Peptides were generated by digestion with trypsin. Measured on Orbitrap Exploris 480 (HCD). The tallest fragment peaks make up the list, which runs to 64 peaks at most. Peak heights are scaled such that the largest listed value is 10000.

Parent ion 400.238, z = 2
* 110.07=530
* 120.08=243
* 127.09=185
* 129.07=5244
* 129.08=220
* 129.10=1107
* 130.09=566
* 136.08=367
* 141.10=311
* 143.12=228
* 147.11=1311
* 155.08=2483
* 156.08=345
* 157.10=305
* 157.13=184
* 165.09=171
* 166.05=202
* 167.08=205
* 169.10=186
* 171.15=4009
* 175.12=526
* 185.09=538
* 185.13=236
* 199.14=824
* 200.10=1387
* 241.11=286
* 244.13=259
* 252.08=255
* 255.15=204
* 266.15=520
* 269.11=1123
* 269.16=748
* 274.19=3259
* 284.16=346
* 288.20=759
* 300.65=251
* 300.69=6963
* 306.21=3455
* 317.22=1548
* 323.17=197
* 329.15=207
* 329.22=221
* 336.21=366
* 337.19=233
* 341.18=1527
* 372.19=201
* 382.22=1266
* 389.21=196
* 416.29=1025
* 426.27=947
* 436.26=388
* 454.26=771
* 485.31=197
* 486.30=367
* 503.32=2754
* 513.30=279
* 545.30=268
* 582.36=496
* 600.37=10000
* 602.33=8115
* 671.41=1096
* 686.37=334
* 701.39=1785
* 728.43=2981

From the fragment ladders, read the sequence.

Precursor: m/z 400.238; charge: 2+; neutral mass: 798.461 Da.

For the y series, read from the C-terminus and start from water plus a proton (19.018):
y1 147.11: +128.09 = K
y3 317.22: +170.11 = a gap consistent with A + V, or G + L/I
y4 416.29: +99.07 = V
y5 503.32: +87.03 = S
y6 600.37: +97.05 = P
y7 671.41: +71.04 = A
y8 728.43: +57.02 = G
What is left from the last y ion to MH+: 71.04 = A

b series, reading in from the N-terminus, initial value a proton (1.007):
b 129.07: +128.06 = a gap consistent with Q, or A + G
b 200.10: +71.03 = A

These steps get as far as AGAPSV[gap 170.11]K, leaving the gaps open.

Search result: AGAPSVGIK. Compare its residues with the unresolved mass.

GI weighs 170.106, for the gap of 170.11.
The peptide's calculated mass is 798.460 Da.

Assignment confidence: high
Labelled peaks:
| m/z | ion |
|---|---|
| 129.07 | b2+ |
| 129.10 | y1-H2O+ |
| 130.09 | y1-NH3+ |
| 141.10 | AP-CO internal |
| 147.11 | y1+ |
| 157.10 | VG internal |
| 167.08 | PS-H2O internal |
| 169.10 | AP internal |
| 185.09 | PS internal |
| 200.10 | b3+ |
| 244.13 | SVG internal |
| 266.15 | PSV-H2O internal |
| 284.16 | PSV internal |
| 300.69 | y6++ |
| 317.22 | y3+ |
| 336.21 | y7++ |
| 341.18 | PSVG internal |
| 416.29 | y4+ |
| 454.26 | PSVGI internal |
| 485.31 | y5-H2O+ |
| 486.30 | y5-NH3+ |
| 503.32 | y5+ |
| 582.36 | y6-H2O+ |
| 600.37 | y6+ |
| 671.41 | y7+ |
| 728.43 | y8+ |